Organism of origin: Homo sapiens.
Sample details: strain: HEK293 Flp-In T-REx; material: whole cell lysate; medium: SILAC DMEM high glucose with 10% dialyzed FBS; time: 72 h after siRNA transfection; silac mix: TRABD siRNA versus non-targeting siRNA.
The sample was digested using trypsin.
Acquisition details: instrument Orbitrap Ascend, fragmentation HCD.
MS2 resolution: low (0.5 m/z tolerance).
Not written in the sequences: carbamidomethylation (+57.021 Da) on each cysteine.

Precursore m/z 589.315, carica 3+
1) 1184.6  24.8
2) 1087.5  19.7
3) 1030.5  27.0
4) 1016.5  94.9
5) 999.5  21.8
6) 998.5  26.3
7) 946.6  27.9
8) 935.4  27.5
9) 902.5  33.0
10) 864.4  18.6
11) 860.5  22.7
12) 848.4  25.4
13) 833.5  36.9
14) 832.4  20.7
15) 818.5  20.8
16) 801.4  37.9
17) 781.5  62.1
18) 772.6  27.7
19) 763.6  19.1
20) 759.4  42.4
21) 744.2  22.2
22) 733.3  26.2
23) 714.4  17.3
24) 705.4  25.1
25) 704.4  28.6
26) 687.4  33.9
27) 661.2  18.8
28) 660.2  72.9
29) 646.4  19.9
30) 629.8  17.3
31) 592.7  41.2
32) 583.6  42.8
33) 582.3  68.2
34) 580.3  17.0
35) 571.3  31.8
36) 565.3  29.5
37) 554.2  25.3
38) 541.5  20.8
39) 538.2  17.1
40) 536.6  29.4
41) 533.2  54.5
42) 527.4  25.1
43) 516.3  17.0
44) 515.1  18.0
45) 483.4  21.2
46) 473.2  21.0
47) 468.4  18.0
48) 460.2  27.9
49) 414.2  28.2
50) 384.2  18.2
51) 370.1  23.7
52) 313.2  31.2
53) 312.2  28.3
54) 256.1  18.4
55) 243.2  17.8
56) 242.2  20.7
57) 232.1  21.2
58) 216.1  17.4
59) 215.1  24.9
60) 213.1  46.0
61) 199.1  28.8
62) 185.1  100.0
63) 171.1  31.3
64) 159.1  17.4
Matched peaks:
y2: 242.2
y3: 313.2
y4: 414.2
y5: 527.4
y6: 687.4
y7: 801.4
y8: 902.5
y9: 1016.5
y10: 1087.5
y11: 1184.6
y11^2: 592.7
b2: 213.1
b3: 312.2
b5: 468.4
b6: 582.3
b9: 864.4
b10^2: 483.4
y9-18: 998.5
b6-17: 565.3
a2: 185.1
Hits:
* VIVVGNPANTNCLTASK[+8.0142] | confident, 99%
PTMs: a heavy SILAC label on K17; Bond coverage: 13 of 16; Source protein: Malate dehydrogenase, cytoplasmic (MDH1, P40925); Protein's organism: Homo sapiens; Order not fixed by the main ion series: V1-I2, V4-G5, S16-K17